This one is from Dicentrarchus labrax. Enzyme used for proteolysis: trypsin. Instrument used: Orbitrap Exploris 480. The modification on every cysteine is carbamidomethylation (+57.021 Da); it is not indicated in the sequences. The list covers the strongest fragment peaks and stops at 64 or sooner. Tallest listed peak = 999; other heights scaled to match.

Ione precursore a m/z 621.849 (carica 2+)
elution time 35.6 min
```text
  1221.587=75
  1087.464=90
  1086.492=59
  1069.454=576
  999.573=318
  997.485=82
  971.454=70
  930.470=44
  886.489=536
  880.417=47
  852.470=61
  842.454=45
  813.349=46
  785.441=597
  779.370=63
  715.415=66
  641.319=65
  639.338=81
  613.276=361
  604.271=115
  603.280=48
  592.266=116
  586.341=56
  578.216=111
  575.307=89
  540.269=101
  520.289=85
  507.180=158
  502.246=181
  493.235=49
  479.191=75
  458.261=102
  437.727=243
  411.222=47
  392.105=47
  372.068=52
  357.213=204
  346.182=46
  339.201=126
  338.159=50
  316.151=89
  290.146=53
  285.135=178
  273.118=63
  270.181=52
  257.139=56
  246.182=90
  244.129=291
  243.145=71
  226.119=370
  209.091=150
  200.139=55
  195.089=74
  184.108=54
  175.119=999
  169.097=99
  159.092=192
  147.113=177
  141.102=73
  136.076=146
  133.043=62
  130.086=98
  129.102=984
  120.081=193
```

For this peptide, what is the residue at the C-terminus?
It is lysine (K).

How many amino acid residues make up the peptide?
11 residues in total.

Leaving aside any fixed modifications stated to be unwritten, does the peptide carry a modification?
Yes (deamidation on N1).

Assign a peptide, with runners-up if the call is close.
N[Deamidated]KITPLAEEVK (prob. 99%)

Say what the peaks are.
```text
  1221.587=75 unknown
  1087.464=90 unknown
  1086.492=59 unknown
  1069.454=576 unknown
  999.573=318 y9
  997.485=82 unknown
  971.454=70 unknown
  930.470=44 unknown
  886.489=536 y8
  880.417=47 unknown
  852.470=61 unknown
  842.454=45 unknown
  813.349=46 unknown
  785.441=597 y7
  779.370=63 unknown
  715.415=66 unknown
  641.319=65 unknown
  639.338=81 internal PLAEEV
  613.276=361 unknown
  604.271=115 unknown
  603.280=48 unknown
  592.266=116 unknown
  586.341=56 unknown
  578.216=111 unknown
  575.307=89 y5
  540.269=101 internal PLAEE
  520.289=85 unknown
  507.180=158 unknown
  502.246=181 unknown
  493.235=49 unknown
  479.191=75 unknown
  458.261=102 b4
  437.727=243 unknown
  411.222=47 internal PLAE
  392.105=47 unknown
  372.068=52 unknown
  357.213=204 b3
  346.182=46 unknown
  339.201=126 b3-H2O
  338.159=50 unknown
  316.151=89 unknown
  290.146=53 unknown
  285.135=178 unknown
  273.118=63 unknown
  270.181=52 unknown
  257.139=56 unknown
  246.182=90 y2
  244.129=291 b2
  243.145=71 unknown
  226.119=370 b2-H2O
  209.091=150 unknown
  200.139=55 unknown
  195.089=74 unknown
  184.108=54 unknown
  175.119=999 unknown
  169.097=99 unknown
  159.092=192 unknown
  147.113=177 y1
  141.102=73 unknown
  136.076=146 unknown
  133.043=62 unknown
  130.086=98 y1-NH3
  129.102=984 y1-H2O
  120.081=193 unknown
```

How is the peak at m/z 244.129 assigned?
m/z 244.129 = b2; the first 2 residues (NK), charge 1+.